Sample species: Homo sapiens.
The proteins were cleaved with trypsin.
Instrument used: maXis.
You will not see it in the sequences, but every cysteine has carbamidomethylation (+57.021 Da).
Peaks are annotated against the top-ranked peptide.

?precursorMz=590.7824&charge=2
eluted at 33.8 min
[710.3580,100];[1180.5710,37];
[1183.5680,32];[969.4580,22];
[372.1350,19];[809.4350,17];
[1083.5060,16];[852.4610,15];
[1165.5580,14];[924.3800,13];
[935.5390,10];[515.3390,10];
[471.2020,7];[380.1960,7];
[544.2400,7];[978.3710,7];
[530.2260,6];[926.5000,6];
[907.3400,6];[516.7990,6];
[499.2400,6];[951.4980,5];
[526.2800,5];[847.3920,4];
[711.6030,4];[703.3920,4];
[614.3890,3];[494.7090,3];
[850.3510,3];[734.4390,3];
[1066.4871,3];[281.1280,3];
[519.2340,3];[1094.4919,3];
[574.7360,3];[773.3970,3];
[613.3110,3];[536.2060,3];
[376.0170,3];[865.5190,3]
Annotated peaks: [(372.1350, "b3"), (471.2020, "b4"), (526.2800, "y4"), (613.3110, "y5"), (710.3580, "y6"), (809.4350, "y7"), (969.4580, "y8"), (1066.4871, "y9-NH3"), (1083.5060, "y9")]
Proposed sequence: PNCVPSFGFR, almost certain, 99%
PTMs: only the fixed ones
Species: Homo sapiens
Observed mass: 1179.550 Da
Peptide ends: one end was not made by the enzyme
Order taken from the database: F7-R10